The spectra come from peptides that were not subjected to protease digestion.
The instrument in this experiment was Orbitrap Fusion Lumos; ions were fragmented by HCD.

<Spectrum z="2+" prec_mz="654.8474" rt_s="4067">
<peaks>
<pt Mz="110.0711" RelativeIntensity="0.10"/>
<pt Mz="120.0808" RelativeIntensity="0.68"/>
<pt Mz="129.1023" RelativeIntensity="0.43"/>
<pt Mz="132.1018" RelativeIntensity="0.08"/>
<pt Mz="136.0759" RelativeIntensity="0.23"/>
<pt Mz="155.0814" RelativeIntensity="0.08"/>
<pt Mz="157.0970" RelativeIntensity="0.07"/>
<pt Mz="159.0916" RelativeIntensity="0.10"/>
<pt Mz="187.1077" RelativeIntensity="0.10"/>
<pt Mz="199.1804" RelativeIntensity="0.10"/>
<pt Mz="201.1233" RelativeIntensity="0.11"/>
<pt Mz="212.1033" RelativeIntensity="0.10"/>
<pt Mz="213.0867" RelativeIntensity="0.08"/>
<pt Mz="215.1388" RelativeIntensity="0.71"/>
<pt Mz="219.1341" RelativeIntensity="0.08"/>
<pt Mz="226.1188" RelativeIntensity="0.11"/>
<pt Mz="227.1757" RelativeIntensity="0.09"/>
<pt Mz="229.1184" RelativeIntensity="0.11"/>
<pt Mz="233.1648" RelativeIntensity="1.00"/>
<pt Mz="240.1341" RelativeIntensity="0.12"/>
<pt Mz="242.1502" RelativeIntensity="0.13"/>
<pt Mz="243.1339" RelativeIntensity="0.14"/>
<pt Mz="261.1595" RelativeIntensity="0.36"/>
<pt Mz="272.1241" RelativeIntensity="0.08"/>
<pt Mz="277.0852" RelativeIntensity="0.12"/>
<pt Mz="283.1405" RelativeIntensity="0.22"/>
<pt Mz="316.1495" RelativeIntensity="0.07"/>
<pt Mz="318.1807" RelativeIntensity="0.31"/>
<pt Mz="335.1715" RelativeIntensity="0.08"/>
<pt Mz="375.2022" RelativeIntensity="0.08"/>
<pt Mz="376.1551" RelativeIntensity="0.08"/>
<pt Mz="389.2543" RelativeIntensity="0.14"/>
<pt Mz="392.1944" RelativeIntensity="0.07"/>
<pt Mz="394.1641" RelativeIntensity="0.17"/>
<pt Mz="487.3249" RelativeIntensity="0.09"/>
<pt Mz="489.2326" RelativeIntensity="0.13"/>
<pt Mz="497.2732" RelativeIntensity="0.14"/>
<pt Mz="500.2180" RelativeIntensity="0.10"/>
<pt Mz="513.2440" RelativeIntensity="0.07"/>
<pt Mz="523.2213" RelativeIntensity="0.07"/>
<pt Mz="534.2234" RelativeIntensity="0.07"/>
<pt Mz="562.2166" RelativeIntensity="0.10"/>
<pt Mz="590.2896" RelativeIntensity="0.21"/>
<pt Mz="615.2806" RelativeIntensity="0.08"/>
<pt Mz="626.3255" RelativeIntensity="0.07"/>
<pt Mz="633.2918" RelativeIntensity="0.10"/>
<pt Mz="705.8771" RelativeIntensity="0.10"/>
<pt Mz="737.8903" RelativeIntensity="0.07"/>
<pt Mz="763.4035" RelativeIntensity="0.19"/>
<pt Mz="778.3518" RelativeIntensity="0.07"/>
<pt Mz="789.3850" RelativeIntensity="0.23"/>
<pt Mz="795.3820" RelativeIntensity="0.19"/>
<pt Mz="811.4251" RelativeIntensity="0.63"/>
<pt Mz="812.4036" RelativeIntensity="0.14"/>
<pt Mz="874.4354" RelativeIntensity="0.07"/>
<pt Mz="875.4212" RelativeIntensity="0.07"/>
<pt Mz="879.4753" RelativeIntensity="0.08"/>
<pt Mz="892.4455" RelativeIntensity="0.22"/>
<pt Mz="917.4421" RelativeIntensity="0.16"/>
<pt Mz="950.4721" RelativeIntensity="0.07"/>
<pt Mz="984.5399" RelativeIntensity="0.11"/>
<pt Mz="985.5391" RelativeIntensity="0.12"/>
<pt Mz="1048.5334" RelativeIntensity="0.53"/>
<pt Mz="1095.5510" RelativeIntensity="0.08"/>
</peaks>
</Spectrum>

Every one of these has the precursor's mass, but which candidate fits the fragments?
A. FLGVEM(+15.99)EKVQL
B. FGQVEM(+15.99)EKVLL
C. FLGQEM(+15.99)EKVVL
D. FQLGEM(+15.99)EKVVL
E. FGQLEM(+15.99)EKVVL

A: FLGVEM(+15.99)EKVQL. Matching b and y ions: 8 for A, 1 for B, 4 for C, 1 for D and 1 for E.

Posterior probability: 0.99
Peak identities: 120.0808 is F immonium; 132.1018 is y1; 233.1648 is a2; 242.1502 is y2-18; 243.1339 is y2-17; 261.1595 is b2; 318.1807 is b3; 376.1551 is int. VEM(+15.99); 487.3249 is y4; 534.2234 is int. EM(+15.99)EK; 763.4035 is y6; 874.4354 is y7-18; 875.4212 is y7-17; 892.4455 is y7; 950.4721 is b8; 984.5399 is y9-64; 985.5391 is b9-64; 1048.5334 is y9